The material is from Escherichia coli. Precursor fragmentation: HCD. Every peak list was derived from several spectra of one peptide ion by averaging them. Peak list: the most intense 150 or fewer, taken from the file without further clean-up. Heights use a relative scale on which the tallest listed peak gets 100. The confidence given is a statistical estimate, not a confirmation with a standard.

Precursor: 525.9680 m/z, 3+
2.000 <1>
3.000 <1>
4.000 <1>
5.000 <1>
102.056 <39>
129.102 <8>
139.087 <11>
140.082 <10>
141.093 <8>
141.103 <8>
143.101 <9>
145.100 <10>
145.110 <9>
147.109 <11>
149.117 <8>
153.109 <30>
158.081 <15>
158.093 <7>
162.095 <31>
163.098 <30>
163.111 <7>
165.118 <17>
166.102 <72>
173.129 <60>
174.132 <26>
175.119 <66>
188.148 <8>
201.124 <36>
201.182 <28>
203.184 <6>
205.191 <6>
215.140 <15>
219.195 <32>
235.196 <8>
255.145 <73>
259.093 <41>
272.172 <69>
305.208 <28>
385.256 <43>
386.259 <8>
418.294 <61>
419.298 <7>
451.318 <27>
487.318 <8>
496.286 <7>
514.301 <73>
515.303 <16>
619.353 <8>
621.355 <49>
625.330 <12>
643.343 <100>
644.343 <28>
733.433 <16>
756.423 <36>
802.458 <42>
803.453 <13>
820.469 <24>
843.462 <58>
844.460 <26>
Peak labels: 102.056 (immonium E), 158.093 (y1-NH3), 173.129 (int. IS-CO), 175.119 (y1), 201.124 (int. IS), 255.145 (y2-NH3), 259.093 (int. EE), 272.172 (y2), 305.208 (whole tag), 385.256 (y3), 386.259 (y3 13C), 418.294 (b1), 419.298 (b1 13C), 487.318 (b2-H2O), 496.286 (y4-H2O), 514.301 (y4), 515.303 (y4 13C), 625.330 (y5-H2O), 643.343 (y5), 644.343 (y5 13C), 733.433 (b4), 756.423 (y6), 802.458 (b5-H2O), 803.453 (b5-H2O 13C), 820.469 (b5), 843.462 (y7), 844.460 (y7 13C)
Top candidate: [+304.2054]-LSDISLEELPR
ID confidence: very strong
Modified residues: an iTRAQ 8-plex tag on the N-terminus
Chemical formula: C62[13C]7H118N17[15N]O23
Monoisotopic mass: 1574.8822 Da
Cleavages seen: 8 of 10
Source protein: DNA repair protein RadA (radA, P24554)
Order not fixed by the main ion series: S2-I4